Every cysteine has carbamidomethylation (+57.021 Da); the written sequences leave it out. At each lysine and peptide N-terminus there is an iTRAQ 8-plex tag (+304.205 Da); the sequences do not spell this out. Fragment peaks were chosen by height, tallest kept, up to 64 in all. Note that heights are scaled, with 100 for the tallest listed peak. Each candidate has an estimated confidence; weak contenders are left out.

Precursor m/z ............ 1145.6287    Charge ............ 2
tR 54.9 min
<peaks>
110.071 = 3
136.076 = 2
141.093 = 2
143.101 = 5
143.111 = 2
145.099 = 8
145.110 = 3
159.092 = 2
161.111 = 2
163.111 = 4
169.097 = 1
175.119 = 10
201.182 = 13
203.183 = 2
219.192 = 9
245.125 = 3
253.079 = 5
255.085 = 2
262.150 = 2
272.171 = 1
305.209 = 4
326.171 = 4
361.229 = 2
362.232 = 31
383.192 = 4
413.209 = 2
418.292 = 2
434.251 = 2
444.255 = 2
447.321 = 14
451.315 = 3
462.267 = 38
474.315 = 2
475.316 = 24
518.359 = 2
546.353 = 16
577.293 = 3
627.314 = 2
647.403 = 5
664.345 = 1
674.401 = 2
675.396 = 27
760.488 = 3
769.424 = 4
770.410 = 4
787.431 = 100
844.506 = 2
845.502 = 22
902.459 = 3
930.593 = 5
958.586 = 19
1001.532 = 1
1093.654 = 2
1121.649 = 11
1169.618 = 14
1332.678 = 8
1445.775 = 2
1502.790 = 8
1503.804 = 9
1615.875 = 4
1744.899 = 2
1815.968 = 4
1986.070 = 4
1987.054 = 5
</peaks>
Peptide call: GIAELGIYPAVDPLDSISR
Estimated confidence: 0.99
PTMs: only the fixed ones; Calculated mass: 2289.2523 Da; Mass error: -4.1 ppm; Share of listed intensity explained: 81%; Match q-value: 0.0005; Stretches of unproven order: P9-A10, P13-L14, S16-I17
Ion assignments:
imm(Y)	136.076
int PA	169.097
y1	175.119
y2-NH3	245.125
y2	262.150
int DPL	326.171
b1	362.232
int PAVD	383.192
y4-H2O	444.255
a2	447.321
y4	462.267
b2	475.316
a3	518.359
b3	546.353
y5	577.293
a4	647.403
b4	675.396
y7-H2O	769.424
y7-NH3	770.410
y7	787.431
b6	845.502
y8	902.459
a7	930.593
b7	958.586
y9	1001.532
a8	1093.654
b8	1121.649
y11	1169.618
y12	1332.678
y13	1445.775
y14	1502.790
y14 iso1	1503.804
y15	1615.875
y16	1744.899
y17	1815.968

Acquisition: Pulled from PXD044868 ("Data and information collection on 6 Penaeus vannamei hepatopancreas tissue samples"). The sample material stems from Penaeus vannamei. Sample details: material: hepatopancreas; treatment: white spot syndrome virus infection; time: 12 h post infection. The sample was digested using trypsin. The experiment used Q Exactive HF as its mass spectrometer.